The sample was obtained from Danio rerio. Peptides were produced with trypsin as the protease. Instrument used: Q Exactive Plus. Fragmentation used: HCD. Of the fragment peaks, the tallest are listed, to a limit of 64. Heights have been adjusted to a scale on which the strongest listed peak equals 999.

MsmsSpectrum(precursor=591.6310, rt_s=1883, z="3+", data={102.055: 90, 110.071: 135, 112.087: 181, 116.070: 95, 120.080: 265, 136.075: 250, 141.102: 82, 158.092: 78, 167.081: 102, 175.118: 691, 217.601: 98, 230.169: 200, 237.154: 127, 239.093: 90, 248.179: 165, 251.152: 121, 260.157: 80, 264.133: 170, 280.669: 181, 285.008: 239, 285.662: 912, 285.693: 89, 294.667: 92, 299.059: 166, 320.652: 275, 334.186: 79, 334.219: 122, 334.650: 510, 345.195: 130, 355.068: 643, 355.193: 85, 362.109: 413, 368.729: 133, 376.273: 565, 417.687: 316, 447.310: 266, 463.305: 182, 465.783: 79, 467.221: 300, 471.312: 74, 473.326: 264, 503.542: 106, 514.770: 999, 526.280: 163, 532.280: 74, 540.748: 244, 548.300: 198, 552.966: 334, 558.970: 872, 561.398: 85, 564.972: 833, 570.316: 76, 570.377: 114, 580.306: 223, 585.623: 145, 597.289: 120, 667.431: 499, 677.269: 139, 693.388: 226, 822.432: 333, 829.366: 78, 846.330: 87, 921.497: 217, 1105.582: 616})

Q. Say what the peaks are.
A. 175.118 = y1 | 467.221 = y3 | 580.306 = y4 | 693.388 = y5 | 822.432 = y6 | 921.497 = y7 | 1105.582 = y9 | 345.195 = b1 | 251.152 = b2++ | 334.650 = b3++ | 540.748 = b7++ | 597.289 = b8++ | 158.092 = y1-NH3 | 570.316 = b3-H3PO4 | 285.662 = b3-H3PO4++ | 334.186 = b4-H3PO4++ | 417.687 = b5-H2O++ | 548.300 = b8-H3PO4++ | 558.970 = parent-H3PO4+++ | 585.623 = parent-H2O+++ | 102.055 = imm. E | 112.087 = imm. R-NH3 | 136.075 = imm. Y | 230.169 = whole tag

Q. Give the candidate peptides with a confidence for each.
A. [TMT6plex]-DRS[Phospho]PSVEIIYER - confident, 99%

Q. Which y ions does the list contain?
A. y1, y3, y4, y5, y6, y7 and y9.

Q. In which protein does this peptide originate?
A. E3 ubiquitin-protein ligase Topors (toporsb, A0A0R4ICA2), residues 714 to 725.

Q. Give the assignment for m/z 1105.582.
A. The ion observed at m/z 1105.582 is y9. It represents the last 9 residues (PSVEIIYER), charge 1+.